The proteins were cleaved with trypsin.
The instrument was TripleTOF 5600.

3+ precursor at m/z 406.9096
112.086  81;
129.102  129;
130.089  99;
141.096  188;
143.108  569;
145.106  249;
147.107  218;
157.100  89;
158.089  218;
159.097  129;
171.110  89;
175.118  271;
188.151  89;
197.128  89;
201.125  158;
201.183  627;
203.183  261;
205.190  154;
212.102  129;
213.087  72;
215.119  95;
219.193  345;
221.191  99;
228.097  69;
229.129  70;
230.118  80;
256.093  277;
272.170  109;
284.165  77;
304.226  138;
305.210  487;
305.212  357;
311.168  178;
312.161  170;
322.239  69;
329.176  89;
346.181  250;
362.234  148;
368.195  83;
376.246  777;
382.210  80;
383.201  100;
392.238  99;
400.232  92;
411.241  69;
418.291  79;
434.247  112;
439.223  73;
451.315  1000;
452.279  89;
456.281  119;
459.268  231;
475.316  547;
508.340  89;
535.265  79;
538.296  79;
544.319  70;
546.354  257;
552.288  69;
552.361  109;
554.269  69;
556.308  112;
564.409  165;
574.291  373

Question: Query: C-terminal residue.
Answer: Arginine, written R.

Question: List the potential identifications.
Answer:
1. [+304.2054]-AVAVDLGNR, 99%

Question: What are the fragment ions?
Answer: {"y1": 175.118, "y3": 346.181, "y4": 459.268, "y5": 574.291, "b1": 376.246, "b2": 475.316, "b3": 546.354, "y1-17": 158.089, "imm. R-17": 112.086, "whole tag": 305.210}

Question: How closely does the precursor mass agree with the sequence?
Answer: The mass error is +2.9 ppm, as the calculated m/z is 406.9084.